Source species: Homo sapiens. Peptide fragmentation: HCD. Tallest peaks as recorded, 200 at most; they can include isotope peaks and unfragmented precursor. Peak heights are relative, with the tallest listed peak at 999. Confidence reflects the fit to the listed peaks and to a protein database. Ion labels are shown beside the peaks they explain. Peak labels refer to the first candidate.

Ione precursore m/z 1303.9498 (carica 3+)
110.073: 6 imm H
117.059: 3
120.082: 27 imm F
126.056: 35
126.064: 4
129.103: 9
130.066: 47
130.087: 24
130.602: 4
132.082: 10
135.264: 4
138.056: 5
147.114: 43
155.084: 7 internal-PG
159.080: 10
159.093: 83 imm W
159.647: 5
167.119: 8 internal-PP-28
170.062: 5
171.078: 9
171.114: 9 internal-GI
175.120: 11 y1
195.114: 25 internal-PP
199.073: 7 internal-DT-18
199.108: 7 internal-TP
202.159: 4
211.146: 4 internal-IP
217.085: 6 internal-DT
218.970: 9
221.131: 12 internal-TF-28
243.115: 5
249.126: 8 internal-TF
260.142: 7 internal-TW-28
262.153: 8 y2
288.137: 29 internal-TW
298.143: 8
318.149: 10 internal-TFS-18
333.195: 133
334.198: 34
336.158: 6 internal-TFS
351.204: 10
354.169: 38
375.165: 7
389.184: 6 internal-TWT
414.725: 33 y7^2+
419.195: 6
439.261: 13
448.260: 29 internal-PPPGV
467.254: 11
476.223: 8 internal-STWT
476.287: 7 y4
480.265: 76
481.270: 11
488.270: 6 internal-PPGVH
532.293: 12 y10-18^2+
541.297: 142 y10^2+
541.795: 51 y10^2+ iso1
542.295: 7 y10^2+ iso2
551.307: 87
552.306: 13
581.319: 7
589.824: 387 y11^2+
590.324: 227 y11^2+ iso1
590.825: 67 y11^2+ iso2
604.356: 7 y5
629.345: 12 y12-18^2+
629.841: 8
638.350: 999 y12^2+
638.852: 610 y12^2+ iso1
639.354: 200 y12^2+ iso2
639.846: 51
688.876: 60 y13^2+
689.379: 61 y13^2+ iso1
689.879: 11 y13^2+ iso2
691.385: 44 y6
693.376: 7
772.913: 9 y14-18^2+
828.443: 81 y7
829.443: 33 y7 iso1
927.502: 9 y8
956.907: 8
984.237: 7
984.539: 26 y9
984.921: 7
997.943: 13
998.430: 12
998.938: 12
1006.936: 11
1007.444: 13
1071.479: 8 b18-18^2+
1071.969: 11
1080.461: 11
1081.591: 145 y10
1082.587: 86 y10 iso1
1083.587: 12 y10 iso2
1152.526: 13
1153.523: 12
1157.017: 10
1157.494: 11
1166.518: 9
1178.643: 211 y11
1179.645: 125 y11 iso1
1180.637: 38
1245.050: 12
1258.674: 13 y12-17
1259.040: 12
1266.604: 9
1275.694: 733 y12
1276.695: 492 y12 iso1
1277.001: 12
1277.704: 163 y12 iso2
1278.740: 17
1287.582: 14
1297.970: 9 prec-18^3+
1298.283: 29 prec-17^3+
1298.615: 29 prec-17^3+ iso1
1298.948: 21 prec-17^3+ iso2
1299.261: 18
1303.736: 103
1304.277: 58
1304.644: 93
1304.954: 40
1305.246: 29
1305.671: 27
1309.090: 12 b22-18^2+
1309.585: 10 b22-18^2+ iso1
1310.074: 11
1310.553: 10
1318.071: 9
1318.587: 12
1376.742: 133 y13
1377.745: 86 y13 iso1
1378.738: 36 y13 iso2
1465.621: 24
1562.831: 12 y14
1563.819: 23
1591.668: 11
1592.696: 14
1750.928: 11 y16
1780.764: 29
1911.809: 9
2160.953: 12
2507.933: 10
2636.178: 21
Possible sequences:
  RHGIPNNQKDTVC(cam)EDM(ox)TFSTWTPPPGVHSQTLSR (0.70)
  RH(ox)GIPNNQKDTVC(cam)EDMTFSTWTPPPGVHSQTLSR (0.15)
Localization is not certain.